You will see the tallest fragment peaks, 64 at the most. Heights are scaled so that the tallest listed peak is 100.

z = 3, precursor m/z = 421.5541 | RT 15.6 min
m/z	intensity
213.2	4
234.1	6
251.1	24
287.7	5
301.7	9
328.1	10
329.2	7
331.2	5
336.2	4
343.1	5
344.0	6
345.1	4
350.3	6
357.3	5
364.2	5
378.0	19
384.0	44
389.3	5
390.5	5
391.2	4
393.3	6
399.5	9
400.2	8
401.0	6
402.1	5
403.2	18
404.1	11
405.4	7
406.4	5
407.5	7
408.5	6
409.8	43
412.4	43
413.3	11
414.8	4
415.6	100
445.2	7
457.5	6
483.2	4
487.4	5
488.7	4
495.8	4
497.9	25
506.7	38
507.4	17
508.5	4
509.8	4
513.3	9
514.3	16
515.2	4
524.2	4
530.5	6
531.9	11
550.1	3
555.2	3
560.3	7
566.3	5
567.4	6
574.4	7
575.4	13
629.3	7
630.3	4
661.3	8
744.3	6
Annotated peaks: y4 445.2, y5 574.4, y6 661.3, y7++ 399.5, y9++ 506.7, y10++ 575.4, y10+++ 384.0, b2 251.1, b3 350.3, b5++ 301.7, b7++ 409.8, y9-H2O++ 497.9, parent-H2O+++ 415.6
ID: LHVDHSELQGK
Certainty: 99%
Modified residues: none
Formula: C54H87N17O18
Calculated monoisotopic mass: 1261.6415 Da
Explained intensity: 47%
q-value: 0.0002
Observed mass: 1261.640 Da
Specificity: one end was not made by the enzyme
Order taken from the database: L8-K11

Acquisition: MS/MS on Orbitrap Fusion ETD, fragmentation by CID. Fragment masses are of low resolution, good to about 0.5 m/z. Source: synthetic peptides.